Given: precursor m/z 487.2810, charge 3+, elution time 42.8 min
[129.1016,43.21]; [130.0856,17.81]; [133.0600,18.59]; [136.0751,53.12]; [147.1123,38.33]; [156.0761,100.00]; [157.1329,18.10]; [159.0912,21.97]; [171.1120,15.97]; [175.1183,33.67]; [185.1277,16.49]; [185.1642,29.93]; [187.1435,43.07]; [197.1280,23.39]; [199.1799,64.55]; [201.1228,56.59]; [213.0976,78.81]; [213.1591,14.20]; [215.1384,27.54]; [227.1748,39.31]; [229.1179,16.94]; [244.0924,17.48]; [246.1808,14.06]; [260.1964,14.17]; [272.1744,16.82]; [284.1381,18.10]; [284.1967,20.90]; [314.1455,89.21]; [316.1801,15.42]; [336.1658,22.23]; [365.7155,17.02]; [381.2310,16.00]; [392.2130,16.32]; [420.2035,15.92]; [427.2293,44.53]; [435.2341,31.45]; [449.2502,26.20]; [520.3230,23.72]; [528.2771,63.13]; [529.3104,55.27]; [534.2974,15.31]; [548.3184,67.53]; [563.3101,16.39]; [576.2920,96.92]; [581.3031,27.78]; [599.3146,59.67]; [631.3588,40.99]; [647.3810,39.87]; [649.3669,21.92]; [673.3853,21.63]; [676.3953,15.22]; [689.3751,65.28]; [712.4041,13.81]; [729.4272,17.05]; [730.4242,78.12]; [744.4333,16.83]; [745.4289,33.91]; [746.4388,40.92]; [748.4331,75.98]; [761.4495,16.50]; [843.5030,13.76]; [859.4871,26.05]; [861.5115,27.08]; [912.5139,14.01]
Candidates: {"VPTHIVTIATLTGH": "very strong, 99%"}
PTMs: none
Error: +1.2 ppm
Explained intensity: 44%
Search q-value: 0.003
Peptide ends: one end was not made by the enzyme
Residues the ladder does not order: V1-P2, T3-H4
Assigned peaks: 156.0761 is y1 +H | 213.0976 is y2 +G | 314.1455 is y3 +T | 427.2293 is y4 +L | 528.2771 is y5 +T | 599.3146 is y6 +A | 712.4041 is y7 +I | 912.5139 is y9 +VT | 197.1280 is b2 +VP | 435.2341 is b4 +TH | 548.3184 is b5 +I | 647.3810 is b6 +V | 748.4331 is b7 +T | 861.5115 is b8 +I | 581.3031 is y6-18 | 730.4242 is b7-18 | 365.7155 is b7-18^2 | 843.5030 is b8-18 | 520.3230 is a5 | 336.1658 is internal PTH | 449.2502 is internal PTHI | 649.3669 is internal PTHIVT

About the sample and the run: Conditions of this sample: organism: Meandrina meandrites; material: coral nubbin (tissue with skeleton). The protease used was trypsin. MS used: Orbitrap Fusion Lumos.